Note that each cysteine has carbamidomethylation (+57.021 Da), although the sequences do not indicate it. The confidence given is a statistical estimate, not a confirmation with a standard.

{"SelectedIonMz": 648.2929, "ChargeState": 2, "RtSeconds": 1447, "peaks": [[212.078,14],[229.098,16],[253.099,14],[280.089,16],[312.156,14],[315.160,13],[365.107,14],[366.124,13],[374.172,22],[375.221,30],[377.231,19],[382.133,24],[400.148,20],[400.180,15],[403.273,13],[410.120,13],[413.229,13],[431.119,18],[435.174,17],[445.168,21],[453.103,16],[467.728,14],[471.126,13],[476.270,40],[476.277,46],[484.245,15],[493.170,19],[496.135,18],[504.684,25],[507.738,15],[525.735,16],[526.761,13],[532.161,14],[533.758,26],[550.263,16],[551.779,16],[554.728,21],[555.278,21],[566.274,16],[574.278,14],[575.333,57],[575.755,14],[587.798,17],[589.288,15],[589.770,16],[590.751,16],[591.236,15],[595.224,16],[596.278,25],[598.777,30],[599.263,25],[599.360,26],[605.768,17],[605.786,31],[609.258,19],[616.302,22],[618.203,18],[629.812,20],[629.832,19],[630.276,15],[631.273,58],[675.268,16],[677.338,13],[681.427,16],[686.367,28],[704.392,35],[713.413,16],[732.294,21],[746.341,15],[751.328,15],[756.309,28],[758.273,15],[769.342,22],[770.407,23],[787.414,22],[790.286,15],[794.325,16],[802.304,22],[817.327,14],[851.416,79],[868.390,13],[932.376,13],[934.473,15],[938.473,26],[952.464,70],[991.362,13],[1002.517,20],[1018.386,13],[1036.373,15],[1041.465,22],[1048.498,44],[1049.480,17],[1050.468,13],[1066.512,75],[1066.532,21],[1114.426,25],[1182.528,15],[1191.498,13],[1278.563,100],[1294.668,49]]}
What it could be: {"NDNTM[Oxidation]EVTDLK": 0.99}
Mods: oxidation on M5
Chemical formula: C51H86N14O23S
Calculated monoisotopic mass: 1294.5711 Da
Cleavages seen: 8 of 10
Neutral mass: 1294.571 Da
Order taken from the database: N1-D2, L10-K11
Assigned peaks: 375.221 y3 +DLK; 476.270 y4 +T; 575.333 y5 +V; 704.392 y6 +E; 851.416 y7 +M[Oxidation]; 952.464 y8 +T; 1066.512 y9 +N; 533.758 y9^2; 445.168 b4; 1036.373 b9; 686.367 y6-H2O; 787.414 y7-CH4SO; 934.473 y8-H2O; 467.728 y8-H2O^2; 1048.498 y9-H2O; 1049.480 y9-NH3; 802.304 b7-H2O; 1018.386 b9-H2O

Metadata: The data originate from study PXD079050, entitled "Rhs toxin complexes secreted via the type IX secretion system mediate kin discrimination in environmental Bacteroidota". The sample comes from Chryseobacterium nematophagum. The proteins underwent trypsin digestion. Acquisition instrument: timsTOF HT.